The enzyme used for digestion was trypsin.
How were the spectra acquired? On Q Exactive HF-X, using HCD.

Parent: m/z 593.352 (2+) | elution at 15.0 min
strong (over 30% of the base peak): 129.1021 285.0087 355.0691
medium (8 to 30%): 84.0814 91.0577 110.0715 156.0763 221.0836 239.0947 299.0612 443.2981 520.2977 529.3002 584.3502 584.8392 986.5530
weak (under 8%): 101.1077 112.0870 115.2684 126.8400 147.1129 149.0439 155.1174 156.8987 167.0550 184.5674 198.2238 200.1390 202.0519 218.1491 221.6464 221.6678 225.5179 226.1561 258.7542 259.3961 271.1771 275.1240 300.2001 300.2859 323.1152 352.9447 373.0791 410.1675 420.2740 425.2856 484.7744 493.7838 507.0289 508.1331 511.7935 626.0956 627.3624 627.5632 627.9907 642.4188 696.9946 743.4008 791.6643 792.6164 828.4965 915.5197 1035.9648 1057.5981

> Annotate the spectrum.
147.1129: y1 +K | 218.1491: y2 +A | 443.2981: y4 +PK | 642.4188: y6 +AK | 828.4965: y8 +GE | 915.5197: y9 +S | 986.5530: y10 +A | 493.7838: y10++ | 1057.5981: y11 +A | 529.3002: y11++ | 200.1390: b2 +KA | 271.1771: b3 +A | 743.4008: b8 | 484.7744: b10++ +PK | 520.2977: b11++ +A | 129.1021: y1-H2O | 425.2856: y4-H2O | 511.7935: b11-NH3++ | 101.1077: a1 | 584.3502: parent-H2O++ | 584.8392: parent-NH3++ | 84.0814: K-NH3 immonium

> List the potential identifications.
- KAASGEAKPKAK (99%)

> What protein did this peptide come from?
Histone H1.4 (H1-4, P10412), residues 110 to 121 (not unique: other genes encoding it, 1).

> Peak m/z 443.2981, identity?
m/z 443.2981, ion y4, the last 4 residues (PKAK), charge 1+.

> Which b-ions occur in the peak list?
b2, b3, b8, b10 and b11.

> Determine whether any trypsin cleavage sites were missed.
Yes, 2: after K1 and K10.